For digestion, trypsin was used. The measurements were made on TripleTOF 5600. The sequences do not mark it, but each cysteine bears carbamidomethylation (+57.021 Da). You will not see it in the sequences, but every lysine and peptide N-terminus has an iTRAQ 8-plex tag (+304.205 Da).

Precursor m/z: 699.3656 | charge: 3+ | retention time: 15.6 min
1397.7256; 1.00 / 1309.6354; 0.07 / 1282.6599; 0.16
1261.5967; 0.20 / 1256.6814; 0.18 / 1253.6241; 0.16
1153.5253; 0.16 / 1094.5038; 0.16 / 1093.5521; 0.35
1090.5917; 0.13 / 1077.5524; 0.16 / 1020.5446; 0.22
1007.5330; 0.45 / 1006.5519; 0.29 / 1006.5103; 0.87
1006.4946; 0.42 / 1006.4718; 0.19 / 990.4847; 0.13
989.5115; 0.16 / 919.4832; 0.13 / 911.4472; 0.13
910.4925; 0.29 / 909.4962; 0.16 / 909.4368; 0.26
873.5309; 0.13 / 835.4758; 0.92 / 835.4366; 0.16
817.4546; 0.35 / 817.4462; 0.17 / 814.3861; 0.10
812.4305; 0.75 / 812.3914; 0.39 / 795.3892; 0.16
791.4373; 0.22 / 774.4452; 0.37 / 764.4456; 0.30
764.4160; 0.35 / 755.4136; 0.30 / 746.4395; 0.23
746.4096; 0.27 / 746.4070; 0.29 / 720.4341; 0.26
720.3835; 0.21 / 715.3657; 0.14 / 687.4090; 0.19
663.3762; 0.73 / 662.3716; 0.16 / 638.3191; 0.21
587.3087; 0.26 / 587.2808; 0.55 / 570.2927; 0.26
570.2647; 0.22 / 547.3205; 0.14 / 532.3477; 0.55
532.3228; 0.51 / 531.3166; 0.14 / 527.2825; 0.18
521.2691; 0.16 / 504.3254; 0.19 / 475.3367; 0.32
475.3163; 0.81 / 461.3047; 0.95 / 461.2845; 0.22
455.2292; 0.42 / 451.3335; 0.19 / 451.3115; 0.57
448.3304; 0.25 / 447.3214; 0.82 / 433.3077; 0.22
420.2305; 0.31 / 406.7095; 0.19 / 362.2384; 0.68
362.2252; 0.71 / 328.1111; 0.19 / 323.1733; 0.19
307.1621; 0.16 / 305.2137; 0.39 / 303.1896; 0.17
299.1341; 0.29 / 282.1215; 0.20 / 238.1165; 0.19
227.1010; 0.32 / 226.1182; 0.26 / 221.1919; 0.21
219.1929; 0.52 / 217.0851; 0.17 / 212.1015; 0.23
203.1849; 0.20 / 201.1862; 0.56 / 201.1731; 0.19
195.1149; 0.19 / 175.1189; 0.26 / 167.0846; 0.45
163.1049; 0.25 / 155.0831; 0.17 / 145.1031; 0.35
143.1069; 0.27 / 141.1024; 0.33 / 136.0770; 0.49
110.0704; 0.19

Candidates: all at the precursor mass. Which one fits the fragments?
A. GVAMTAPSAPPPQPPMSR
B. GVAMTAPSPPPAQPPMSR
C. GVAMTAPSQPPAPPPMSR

Final answer: A, GVAMTAPSAPPPQPPMSR.

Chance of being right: 99%
Peaks accounted for:
ion	m/z
y1	175.1189
y5	587.3087
y6	715.3657
y7²⁺	406.7095
y8²⁺	455.2292
y9	1006.5103
y10	1077.5524
b1	362.2384
b2	461.3047
b3	532.3477
b4	663.3762
b5	764.4160
b6	835.4758
b9	1090.5917
y5-NH3	570.2647
y7-NH3	795.3892
b5-H2O	746.4096
b6-H2O	817.4546
a2	433.3077
int(PPQ)	323.1733
whole tag	305.2137